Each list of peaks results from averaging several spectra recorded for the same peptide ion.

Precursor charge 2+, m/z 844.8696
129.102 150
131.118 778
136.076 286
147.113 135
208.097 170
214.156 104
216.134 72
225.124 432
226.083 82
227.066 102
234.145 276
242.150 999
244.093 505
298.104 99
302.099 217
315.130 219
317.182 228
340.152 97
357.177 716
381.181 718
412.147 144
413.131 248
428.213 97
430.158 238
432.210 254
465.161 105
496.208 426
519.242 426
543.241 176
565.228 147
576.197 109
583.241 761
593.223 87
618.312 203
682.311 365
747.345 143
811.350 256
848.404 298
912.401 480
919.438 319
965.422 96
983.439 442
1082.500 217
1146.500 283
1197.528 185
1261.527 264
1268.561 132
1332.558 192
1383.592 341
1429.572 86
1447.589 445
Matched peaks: [(147.113, "y1 +K"), (234.145, "y2 +S"), (381.181, "y3 +M[+15.9949]"), (496.208, "y4 +N[+0.9840]"), (583.241, "y5 +S"), (682.311, "y6 +V"), (811.350, "y7 +E"), (912.401, "y8 +T"), (983.439, "y9 +A"), (1146.500, "y10 +Y"), (1261.527, "y11 +D"), (1332.558, "y12 +A"), (1447.589, "y13 +D"), (242.150, "b2 +IQ"), (357.177, "b3 +D"), (428.213, "b4 +A"), (543.241, "b5 +D"), (129.102, "y1-18"), (216.134, "y2-18"), (317.182, "y3-64"), (432.210, "y4-64"), (519.242, "y5-64"), (565.228, "y5-18"), (618.312, "y6-64"), (747.345, "y7-64"), (848.404, "y8-64"), (919.438, "y9-64"), (965.422, "y9-18"), (1082.500, "y10-64"), (1197.528, "y11-64"), (1268.561, "y12-64"), (1383.592, "y13-64"), (1429.572, "y13-18"), (225.124, "b2-17"), (340.152, "b3-17"), (214.156, "a2"), (244.093, "internal QD"), (302.099, "internal DAD"), (315.130, "internal QDA"), (430.158, "internal QDAD"), (465.161, "internal DADY"), (136.076, "imm Y")]
Possible sequences:
- IQDADYATEVSN[+0.9840]M[+15.9949]SK	99%
Chemical formula: C69H109N17O30S
Theoretical neutral mass: 1687.7247 Da
Share of listed intensity explained: 87%
Bonds covered: 13 of 14
Protein: Flagellin (fliC, P04949)
Location: 456-470
Taxon: Escherichia coli

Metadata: The sample was prepared from Escherichia coli. Fragment ions were generated by HCD.